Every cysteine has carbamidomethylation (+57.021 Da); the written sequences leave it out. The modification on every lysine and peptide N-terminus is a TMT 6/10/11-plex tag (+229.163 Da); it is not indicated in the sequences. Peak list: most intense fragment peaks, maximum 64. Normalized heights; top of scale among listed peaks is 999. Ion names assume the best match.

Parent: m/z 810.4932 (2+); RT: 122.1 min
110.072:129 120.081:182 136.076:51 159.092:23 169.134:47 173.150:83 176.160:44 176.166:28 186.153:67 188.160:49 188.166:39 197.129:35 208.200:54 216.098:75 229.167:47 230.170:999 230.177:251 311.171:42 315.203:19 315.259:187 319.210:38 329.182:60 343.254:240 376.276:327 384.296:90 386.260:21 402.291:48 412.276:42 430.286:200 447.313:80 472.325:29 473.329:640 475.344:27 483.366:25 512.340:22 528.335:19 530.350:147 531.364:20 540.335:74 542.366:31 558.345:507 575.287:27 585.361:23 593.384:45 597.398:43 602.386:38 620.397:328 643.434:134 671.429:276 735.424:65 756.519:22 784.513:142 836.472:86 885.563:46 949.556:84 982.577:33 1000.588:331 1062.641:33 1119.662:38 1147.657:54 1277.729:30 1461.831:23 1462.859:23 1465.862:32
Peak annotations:
376.276  y1
473.329  y2
620.397  y3
735.424  y4
836.472  y5
949.556  y6
1062.641  y7
1277.729  y9
343.254  b1
430.286  b2
558.345  b3
671.429  b4
784.513  b5
885.563  b6
1000.588  b7
1147.657  b8
602.386  y3-H2O
412.276  b2-H2O
540.335  b3-H2O
982.577  b7-H2O
315.259  a1
402.291  a2
530.350  a3
643.434  a4
756.519  a5
1119.662  a8
216.098  int SQ
311.171  int SQI-H2O
329.182  int SQI
120.081  Imm-F
230.170  cleaved tag
Interpretation: LSQILTDFPK (99%)
Formula: C70[13C]8H128N14[15N]2O20 | Calculated monoisotopic mass: 1618.9700 Da | Precursor mass error: +1.1 ppm | Matched intensity: 78% | Species: Homo sapiens

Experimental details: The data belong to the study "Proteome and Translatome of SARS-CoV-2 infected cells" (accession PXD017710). The sample was obtained from Homo sapiens. Recorded for this sample: run type: fraction series; material: cells; fraction: 7. Cleaved with trypsin. Instrument: Q Exactive HF; fragmentation: HCD.